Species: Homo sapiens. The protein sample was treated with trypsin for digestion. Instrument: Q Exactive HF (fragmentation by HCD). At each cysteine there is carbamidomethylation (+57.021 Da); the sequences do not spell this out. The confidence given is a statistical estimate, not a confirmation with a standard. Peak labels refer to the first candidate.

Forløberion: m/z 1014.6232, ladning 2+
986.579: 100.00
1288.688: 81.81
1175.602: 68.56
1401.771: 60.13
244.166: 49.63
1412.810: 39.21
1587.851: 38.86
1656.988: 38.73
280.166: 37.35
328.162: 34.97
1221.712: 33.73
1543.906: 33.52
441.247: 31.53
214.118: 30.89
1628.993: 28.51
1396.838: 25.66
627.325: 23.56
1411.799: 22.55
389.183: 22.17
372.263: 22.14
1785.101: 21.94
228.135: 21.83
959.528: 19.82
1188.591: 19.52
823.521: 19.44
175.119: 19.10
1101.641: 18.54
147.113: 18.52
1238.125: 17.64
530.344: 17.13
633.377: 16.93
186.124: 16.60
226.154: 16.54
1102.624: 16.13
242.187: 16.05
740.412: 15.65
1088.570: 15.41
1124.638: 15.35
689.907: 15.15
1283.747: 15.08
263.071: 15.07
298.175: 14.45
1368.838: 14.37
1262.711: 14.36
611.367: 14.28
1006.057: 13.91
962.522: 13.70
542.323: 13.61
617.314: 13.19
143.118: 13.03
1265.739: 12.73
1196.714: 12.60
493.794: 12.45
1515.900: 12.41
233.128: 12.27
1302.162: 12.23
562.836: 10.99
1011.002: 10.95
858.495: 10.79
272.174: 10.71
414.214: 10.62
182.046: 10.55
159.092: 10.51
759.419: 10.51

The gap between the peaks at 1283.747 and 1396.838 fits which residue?
The match is leucine or isoleucine (L/I): gap 113.091, residue mass 113.084.

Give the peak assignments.
* 147.113 = y1+
* 226.154 = y2-H2O+
* 244.166 = y2+
* 280.166 = int. PIS-H2O
* 298.175 = int. PIS
* 372.263 = y3+
* 441.247 = int. QIAQ
* 493.794 = b8++
* 542.323 = b9++
* 633.377 = b11-H2O++
* 689.907 = b12-H2O++
* 823.521 = b7+
* 986.579 = b8+
* 1196.714 = b10+
* 1265.739 = b11-H2O+
* 1283.747 = b11+
* 1368.838 = a12+
* 1396.838 = b12+
* 1515.900 = a13+
* 1543.906 = b13+
* 1628.993 = a14+
* 1656.988 = b14+
* 1785.101 = b15+

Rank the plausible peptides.
RLQIAQLYPISIFIKPK
Match confidence: very high

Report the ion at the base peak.
Peak m/z 986.579 -> b8+: the first 8 residues (RLQIAQLY), charge 1+.

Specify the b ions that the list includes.
b7, b8, b9, b10, b11, b12, b13, b14 and b15.